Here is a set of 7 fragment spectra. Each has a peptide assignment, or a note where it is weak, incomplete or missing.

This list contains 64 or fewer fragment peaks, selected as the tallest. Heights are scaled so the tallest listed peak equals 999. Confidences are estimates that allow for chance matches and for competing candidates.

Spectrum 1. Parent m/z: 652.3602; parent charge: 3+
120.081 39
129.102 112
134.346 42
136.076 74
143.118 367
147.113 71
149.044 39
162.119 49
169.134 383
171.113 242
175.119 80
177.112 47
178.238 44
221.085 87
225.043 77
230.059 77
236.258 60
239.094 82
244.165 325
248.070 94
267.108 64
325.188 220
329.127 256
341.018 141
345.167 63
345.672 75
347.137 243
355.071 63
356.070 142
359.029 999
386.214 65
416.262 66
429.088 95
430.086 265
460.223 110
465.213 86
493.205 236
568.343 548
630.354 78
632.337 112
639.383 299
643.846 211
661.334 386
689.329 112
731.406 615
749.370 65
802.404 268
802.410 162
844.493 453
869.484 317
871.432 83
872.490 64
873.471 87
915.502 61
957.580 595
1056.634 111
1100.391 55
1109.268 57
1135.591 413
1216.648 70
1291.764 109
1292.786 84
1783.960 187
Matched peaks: none
Interpretation: unidentified
Measured neutral mass: 1954.059 Da

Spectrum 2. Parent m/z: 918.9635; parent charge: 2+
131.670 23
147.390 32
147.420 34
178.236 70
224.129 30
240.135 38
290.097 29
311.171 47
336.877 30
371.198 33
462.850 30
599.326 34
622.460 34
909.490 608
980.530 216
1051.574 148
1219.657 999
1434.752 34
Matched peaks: none
Interpretation: no confident match
Measured neutral mass: 1835.912 Da

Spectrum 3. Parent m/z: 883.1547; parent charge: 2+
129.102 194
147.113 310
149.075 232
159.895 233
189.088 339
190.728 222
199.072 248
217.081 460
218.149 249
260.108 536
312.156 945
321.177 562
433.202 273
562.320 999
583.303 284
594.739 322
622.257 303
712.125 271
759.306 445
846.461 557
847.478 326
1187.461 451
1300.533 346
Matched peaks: none
Interpretation: not identified
Measured neutral mass: 1764.295 Da

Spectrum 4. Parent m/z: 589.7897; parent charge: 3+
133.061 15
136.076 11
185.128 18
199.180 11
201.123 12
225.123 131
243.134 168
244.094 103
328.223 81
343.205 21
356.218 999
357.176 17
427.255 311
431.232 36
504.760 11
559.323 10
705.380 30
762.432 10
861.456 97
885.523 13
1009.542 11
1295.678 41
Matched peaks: none
Interpretation: no peptide assigned
Measured neutral mass: 1766.347 Da

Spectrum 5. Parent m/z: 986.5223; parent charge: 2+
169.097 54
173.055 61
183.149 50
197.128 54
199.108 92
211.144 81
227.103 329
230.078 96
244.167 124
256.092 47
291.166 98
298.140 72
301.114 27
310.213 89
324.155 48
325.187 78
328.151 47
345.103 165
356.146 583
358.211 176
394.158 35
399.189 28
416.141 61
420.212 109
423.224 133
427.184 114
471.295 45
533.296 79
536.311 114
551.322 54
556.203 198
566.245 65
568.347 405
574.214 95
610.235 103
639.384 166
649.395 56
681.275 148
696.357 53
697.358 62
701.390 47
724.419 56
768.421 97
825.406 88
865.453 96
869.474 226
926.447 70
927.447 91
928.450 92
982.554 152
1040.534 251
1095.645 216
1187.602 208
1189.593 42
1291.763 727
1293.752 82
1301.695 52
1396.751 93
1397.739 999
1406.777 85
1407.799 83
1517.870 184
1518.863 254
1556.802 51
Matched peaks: none
Interpretation: unassigned
Measured neutral mass: 1971.030 Da

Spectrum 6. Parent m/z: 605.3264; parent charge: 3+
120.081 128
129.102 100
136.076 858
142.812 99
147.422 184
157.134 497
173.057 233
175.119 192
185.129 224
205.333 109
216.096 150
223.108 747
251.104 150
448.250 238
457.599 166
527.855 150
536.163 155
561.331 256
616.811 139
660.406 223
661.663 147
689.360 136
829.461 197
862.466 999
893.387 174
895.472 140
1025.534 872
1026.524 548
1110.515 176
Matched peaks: none
Interpretation: no reliable match
Measured neutral mass: 1812.957 Da

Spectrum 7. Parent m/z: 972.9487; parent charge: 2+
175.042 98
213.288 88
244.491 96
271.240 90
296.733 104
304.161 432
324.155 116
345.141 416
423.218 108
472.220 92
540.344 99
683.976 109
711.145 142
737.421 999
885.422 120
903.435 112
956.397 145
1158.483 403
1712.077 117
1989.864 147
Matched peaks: none
Interpretation: no peptide assigned
Measured neutral mass: 1943.883 Da

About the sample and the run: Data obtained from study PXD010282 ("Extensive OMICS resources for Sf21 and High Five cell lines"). The study covers Spodoptera frugiperda and Trichoplusia ni. Digestion was done with trypsin. Fragment m/z values are singly charged equivalents where a charge could be assigned, and as recorded otherwise.